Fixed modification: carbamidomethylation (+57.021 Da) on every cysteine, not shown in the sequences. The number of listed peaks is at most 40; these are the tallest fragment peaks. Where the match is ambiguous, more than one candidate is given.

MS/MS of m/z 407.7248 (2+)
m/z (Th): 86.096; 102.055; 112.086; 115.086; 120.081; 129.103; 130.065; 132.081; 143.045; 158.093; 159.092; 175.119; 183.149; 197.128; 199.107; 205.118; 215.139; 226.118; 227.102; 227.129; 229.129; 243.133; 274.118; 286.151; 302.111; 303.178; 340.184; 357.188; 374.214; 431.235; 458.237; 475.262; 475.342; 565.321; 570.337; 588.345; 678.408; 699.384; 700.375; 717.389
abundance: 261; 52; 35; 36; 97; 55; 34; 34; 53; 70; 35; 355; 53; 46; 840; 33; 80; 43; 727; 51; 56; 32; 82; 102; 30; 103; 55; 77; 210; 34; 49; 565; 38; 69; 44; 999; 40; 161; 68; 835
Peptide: PELTAGAR
Reliability: very strong, 99%
Mods: none; Theoretical neutral mass: 813.4345 Da; Mass error: +0.7 ppm; Intensity explained: 87%; Bond coverage: 6 of 7; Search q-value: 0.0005; Taxon: Cupriavidus metallidurans; Neutral mass: 813.435 Da; Termini: one end was not made by the enzyme
Identified fragments:
y1 +R	175.119
y3 +GA	303.178
y4 +A	374.214
y5 +T	475.262
y6 +L	588.345
y7 +E	717.389
b2 +PE	227.102
b3 +L	340.184
y1-NH3	158.093
y2-NH3	229.129
y3-NH3	286.151
y4-NH3	357.188
y5-NH3	458.237
y6-H2O	570.337
y7-H2O	699.384
a2	199.107
int. LT-H2O	197.128
int. LT	215.139
int. EL	243.133
imm. L/I	86.096
imm. E	102.055
imm. R-NH3	112.086

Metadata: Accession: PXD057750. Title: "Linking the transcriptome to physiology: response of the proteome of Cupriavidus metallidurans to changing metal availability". Derived from Cupriavidus metallidurans CH34. Proteolytic enzyme: trypsin. Acquisition details: instrument Orbitrap Exploris 480, fragmentation HCD.